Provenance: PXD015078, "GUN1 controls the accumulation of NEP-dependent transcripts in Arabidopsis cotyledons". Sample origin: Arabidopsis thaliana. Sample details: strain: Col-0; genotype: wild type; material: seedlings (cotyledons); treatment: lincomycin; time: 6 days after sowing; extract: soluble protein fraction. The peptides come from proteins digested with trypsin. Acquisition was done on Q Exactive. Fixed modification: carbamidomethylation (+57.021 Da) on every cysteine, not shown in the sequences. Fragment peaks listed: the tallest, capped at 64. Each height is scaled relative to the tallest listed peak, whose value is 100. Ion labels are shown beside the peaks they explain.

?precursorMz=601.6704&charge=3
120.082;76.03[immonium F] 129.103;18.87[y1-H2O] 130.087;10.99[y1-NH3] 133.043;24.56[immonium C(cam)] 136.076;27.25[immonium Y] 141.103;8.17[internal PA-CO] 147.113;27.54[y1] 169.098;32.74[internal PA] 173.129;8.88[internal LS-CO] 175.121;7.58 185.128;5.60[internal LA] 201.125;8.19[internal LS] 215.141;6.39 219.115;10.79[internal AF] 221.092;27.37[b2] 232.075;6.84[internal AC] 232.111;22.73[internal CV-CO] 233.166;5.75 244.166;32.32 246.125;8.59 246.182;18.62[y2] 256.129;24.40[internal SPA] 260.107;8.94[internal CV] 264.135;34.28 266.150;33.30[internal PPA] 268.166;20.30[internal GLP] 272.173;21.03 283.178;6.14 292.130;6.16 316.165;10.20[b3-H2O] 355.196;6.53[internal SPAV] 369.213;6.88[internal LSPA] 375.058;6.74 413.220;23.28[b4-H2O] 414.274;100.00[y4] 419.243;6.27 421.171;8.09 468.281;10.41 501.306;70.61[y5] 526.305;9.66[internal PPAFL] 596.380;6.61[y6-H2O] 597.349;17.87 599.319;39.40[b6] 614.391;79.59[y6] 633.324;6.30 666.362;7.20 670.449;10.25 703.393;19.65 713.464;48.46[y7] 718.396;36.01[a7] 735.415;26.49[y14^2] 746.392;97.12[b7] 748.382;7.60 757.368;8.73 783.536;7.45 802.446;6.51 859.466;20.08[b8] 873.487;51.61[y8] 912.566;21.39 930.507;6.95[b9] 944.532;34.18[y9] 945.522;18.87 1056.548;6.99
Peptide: YGLPPAFLACVLSPAVK
Confidence: almost certain, 99%
Alternative assignments: n/a
Modified residues: only the fixed ones
Formula: C86H135N19O21S
Calculated mass: 1801.9801 Da
Error: +5.2 ppm
Backbone bonds with an ion: 12 of 16
Observed mass: 1801.989 Da
Stretches of unproven order: Y1-G2, P4-A6, P14-A15